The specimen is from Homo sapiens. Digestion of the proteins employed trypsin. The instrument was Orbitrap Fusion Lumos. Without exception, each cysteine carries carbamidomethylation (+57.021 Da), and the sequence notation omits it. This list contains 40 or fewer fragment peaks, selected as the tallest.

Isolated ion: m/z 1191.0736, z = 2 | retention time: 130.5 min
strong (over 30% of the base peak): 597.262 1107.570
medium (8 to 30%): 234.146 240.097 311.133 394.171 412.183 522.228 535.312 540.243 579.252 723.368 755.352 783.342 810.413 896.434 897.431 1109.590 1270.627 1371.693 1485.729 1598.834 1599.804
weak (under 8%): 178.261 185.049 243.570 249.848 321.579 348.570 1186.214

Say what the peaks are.
234.146 y2 +SK
535.312 y5 +STI
723.368 y7 +GM
810.413 y8 +S
897.431 y9 +S
1107.570 y11 +PL
1270.627 y12 +Y
1371.693 y13 +T
1485.729 y14 +N
1598.834 y15 +I
240.097 b2 +[Gln->pyro-Glu]-QQ
311.133 b3 +A
412.183 b4 +T
540.243 b5 +Q
597.262 b6 +G
783.342 b7 +W
896.434 b8 +I
394.171 b4-H2O
522.228 b5-H2O
579.252 b6-H2O
755.352 a7

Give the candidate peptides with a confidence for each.
[Gln->pyro-Glu]-QQATQGWINTYPLSSGMSTISK (99%)

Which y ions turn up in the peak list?
y2, y5, y7, y8, y9, y11, y12, y13, y14 and y15.